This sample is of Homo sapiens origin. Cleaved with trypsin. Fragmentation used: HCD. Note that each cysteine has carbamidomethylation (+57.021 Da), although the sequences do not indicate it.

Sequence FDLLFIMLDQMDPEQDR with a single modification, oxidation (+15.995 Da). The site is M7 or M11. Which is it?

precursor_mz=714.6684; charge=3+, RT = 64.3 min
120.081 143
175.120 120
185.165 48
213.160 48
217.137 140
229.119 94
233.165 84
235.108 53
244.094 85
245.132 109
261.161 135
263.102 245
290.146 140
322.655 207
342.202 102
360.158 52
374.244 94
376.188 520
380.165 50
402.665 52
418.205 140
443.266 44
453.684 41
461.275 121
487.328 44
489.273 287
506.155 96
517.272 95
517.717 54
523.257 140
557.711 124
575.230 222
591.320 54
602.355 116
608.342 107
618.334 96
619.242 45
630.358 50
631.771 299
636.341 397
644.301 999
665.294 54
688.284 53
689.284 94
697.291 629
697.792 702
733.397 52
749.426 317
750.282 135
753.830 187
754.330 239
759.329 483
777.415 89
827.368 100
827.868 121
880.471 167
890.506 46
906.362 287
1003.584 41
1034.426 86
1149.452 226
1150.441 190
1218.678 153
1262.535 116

What is seen for y10++ at 631.771, y7+ at 906.362 and y9+ at 1149.452 fits M11 and does not fit M7. So it is M11: FDLLFIMLDQM[Oxidation]DPEQDR.

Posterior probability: 0.99
Fragment ions: 175.12 y1+ | 290.15 y2+ | 418.21 y3+ | 644.30 y5+ | 322.66 y5++ | 759.33 y6+ | 380.17 y6++ | 906.36 y7+ | 453.68 y7++ | 1034.43 y8+ | 517.72 y8++ | 1149.45 y9+ | 575.23 y9++ | 1262.54 y10+ | 631.77 y10++ | 697.29 y11++ | 753.83 y12++ | 827.37 y13++ | 263.10 b2+ | 376.19 b3+ | 489.27 b4+ | 636.34 b5+ | 749.43 b6+ | 880.47 b7+ | 665.29 y11-CH4SO++ | 688.28 y11-H2O++ | 618.33 b5-H2O+ | 235.11 a2+ | 461.28 a4+ | 608.34 a5+ | 217.14 int IM-CO | 229.12 int DL | 233.17 int LF-CO | 244.09 int DQ | 245.13 int IM | 261.16 int LF | 342.20 int DLL | 360.16 int MLD | 374.24 int LLF | 487.33 int LLFI | 506.16 int DQM[Oxidation]D | 120.08 imm. F | 697.79 y11++ isotope | 754.33 y12++ isotope | 827.87 y13++ isotope